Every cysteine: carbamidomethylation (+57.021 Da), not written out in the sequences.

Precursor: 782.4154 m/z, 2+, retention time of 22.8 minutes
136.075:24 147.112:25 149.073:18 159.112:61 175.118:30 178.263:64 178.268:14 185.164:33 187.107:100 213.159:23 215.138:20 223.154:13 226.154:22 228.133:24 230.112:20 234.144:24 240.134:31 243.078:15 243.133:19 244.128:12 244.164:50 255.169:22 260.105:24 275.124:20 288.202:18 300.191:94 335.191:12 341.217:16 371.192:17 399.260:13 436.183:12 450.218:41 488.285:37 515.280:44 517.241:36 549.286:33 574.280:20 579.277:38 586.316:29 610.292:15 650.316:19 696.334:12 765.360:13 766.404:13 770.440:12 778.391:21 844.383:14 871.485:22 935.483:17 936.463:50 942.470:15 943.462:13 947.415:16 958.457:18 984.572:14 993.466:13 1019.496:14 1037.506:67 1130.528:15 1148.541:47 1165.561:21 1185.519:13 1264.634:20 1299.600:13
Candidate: SVIVQTGTTQVDTSK
ID confidence: high
PTMs: none | Monoisotopic mass: 1562.8152 Da | Precursor error: +0.7 ppm | Backbone bonds with an ion: 11 of 14 | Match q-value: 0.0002
Peak assignments:
147.112  y1
234.144  y2
335.191  y3
450.218  y4
549.286  y5
778.391  y7
936.463  y9
1037.506  y10
1165.561  y11
1264.634  y12
187.107  b2
300.191  b3
399.260  b4
1019.496  y10-H2O
1148.541  y11-NH3
574.280  y11-H2O^2+
159.112  a2
341.217  int. IVQ

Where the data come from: Protease for the digest: trypsin. Spectra were recorded on Orbitrap Fusion Lumos using HCD fragmentation.